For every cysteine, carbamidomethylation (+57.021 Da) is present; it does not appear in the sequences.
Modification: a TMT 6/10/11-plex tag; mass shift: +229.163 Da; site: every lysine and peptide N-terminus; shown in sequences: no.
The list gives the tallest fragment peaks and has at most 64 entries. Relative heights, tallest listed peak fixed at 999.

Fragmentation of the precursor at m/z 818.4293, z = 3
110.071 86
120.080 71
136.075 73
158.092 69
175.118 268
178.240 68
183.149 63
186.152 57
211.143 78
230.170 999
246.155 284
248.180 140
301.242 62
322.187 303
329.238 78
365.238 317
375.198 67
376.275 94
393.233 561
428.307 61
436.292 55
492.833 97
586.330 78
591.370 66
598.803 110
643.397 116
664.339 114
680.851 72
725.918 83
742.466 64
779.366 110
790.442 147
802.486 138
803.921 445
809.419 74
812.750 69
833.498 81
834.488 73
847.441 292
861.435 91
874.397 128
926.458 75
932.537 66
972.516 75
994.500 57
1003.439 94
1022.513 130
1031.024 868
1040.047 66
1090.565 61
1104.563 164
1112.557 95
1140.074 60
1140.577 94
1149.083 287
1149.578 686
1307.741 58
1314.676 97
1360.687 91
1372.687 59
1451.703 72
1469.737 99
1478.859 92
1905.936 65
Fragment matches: {"y1": 175.118, "y2": 246.155, "y3": 375.198, "y7": 874.397, "y8": 1003.439, "y9": 1360.687, "y9++": 680.851, "y11++": 803.921, "y12++": 861.435, "y15++": 1031.024, "b1": 393.233, "b5": 847.441, "b6": 994.500, "b8++": 725.918, "b9++": 790.442, "b13++": 1040.047, "b14++": 1104.563, "b15++": 1140.074, "y1-NH3": 158.092, "y15-NH3++": 1022.513, "a1": 365.238, "precursor-NH3+++": 812.750, "int. PL-CO": 183.149, "int. PL": 211.143, "imm F": 120.080, "imm Y": 136.075, "tag ion": 230.170, "b15++ iso1": 1140.577}
Sequence: YPLEDFVKENQQEEAR, 99%
Mods: only the fixed ones | Molecular formula: C103[13C]8H171N25[15N]2O35 | Monoisotopic mass: 2452.2640 Da | Mass error: +0.8 ppm | Explained intensity: 59% | Bonds covered: 10 of 15 | Protein: 4-aminobutyrate aminotransferase, mitochondrial (ABAT, A0ABI7WPM3) | Residues: 253-268 | Taxon: Felis catus | Precursor neutral mass: 2452.266 Da | Residues the ladder does not order: P2-E4, N10-E13

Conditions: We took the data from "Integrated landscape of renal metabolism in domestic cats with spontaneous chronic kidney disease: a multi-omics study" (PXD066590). The sample analysed here came from Felis catus. Recorded for this sample: material: kidney cortex. The proteins had been digested by trypsin. The measurements were made on Orbitrap Fusion Lumos.